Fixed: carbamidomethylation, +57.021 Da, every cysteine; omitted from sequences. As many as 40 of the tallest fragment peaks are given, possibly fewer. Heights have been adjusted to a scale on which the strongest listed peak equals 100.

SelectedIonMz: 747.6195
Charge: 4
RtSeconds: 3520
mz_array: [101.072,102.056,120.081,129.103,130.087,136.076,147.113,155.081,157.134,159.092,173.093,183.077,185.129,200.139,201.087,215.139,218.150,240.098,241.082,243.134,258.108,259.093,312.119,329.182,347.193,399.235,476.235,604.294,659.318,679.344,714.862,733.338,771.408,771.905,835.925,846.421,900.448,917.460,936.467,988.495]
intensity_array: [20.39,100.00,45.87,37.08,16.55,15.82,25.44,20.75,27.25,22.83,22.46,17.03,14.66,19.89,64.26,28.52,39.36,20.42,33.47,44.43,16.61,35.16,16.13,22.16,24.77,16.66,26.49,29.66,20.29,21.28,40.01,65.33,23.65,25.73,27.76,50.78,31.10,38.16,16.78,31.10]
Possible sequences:
  RLEMEKEELQAALEEAEAALEQEEAK (confident)
Precursor mass error: +1.6 ppm
Matched intensity: 89%
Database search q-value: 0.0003
Order not shown by the fragments: R1-E3, M4-E5, K6-A11, A16-E17
Identified fragments:
| m/z | ion |
|---|---|
| 101.07 | immonium Q |
| 102.06 | immonium E |
| 129.10 | y(1)-H2O+ |
| 130.09 | y(1)-NH3+ |
| 147.11 | y(1)+ |
| 157.13 | internal AL-CO |
| 173.09 | internal EA-CO |
| 183.08 | internal EA-H2O |
| 185.13 | internal AL |
| 200.14 | y(2)-H2O+ |
| 201.09 | internal EA |
| 215.14 | internal LE-CO |
| 218.15 | y(2)+ |
| 240.10 | internal EQ-H2O |
| 241.08 | internal EE-H2O |
| 243.13 | internal LE |
| 258.11 | internal EQ |
| 259.09 | internal EE |
| 329.18 | y(3)-H2O+ |
| 347.19 | y(3)+ |
| 399.24 | b(3)+ |
| 476.24 | y(4)+ |
| 604.29 | y(5)+ |
| 659.32 | b(5)+ |
| 679.34 | b(11)++ |
| 714.86 | b(12)++ |
| 733.34 | y(6)+ |
| 771.41 | b(13)++ |
| 771.91 | b(13)++ isotope |
| 835.93 | b(14)++ |
| 846.42 | y(7)+ |
| 900.45 | b(15)++ |
| 917.46 | y(8)+ |
| 988.50 | y(9)+ |

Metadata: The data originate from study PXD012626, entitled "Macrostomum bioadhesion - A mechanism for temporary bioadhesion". Sample origin: Macrostomum lignano. Conditions of this sample: strain: DV1. The peptides result from digestion with trypsin. The spectra come from Q Exactive, and fragmentation was by HCD.